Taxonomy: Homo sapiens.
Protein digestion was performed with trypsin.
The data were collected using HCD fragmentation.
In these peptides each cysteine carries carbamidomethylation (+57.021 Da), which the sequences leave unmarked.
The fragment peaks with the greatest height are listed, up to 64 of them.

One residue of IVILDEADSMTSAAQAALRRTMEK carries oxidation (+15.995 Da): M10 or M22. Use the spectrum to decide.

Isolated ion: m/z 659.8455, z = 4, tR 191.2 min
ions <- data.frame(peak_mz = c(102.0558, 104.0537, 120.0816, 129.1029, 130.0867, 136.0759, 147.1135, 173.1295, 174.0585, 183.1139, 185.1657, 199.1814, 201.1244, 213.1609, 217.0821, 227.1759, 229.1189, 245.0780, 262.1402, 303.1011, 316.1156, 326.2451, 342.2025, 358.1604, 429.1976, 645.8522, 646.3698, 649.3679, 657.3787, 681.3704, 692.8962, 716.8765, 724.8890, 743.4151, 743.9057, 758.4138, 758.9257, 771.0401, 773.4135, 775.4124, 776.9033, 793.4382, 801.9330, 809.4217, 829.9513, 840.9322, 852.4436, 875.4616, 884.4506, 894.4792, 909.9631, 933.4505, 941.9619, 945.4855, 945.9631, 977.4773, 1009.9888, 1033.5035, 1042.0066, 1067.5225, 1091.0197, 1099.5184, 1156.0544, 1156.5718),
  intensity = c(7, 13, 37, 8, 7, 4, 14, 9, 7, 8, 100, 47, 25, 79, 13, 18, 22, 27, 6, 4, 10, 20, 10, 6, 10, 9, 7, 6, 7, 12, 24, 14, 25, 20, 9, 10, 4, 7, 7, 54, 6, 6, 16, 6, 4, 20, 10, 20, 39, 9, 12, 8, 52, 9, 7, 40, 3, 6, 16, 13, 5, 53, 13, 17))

y12²⁺ at 681.3704, y13²⁺ at 724.8890 and y14²⁺ at 775.4124: consistent with M22, not with M10. Answer: M22 (IVILDEADSMTSAAQAALRRTM(ox)EK).

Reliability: firm, 99%
Peak labels: 147.1135 is y1; 645.8522 is y11²⁺; 681.3704 is y12²⁺; 724.8890 is y13²⁺; 775.4124 is y14²⁺; 840.9322 is y15²⁺; 884.4506 is y16²⁺; 941.9619 is y17²⁺; 977.4773 is y18²⁺; 1042.0066 is y19²⁺; 1099.5184 is y20²⁺; 1156.0544 is y21²⁺; 771.0401 is y21³⁺; 213.1609 is b2; 326.2451 is b3; 129.1029 is y1-H2O; 130.0867 is y1-NH3; 743.4151 is y14-CH4SO²⁺; 909.9631 is y17-CH4SO²⁺; 933.4505 is y17-NH3²⁺; 945.4855 is y18-CH4SO²⁺; 1067.5225 is y20-CH4SO²⁺; 185.1657 is a2; 199.1814 is int. IL-CO; 201.1244 is int. LD-CO; 217.0821 is int. DE-CO; 227.1759 is int. IL; 229.1189 is int. LD; 245.0780 is int. DE; 316.1156 is int. DEA; 342.2025 is int. ILD; 358.1604 is int. LDE; 429.1976 is int. LDEA; 102.0558 is imm(E); 104.0537 is imm(M)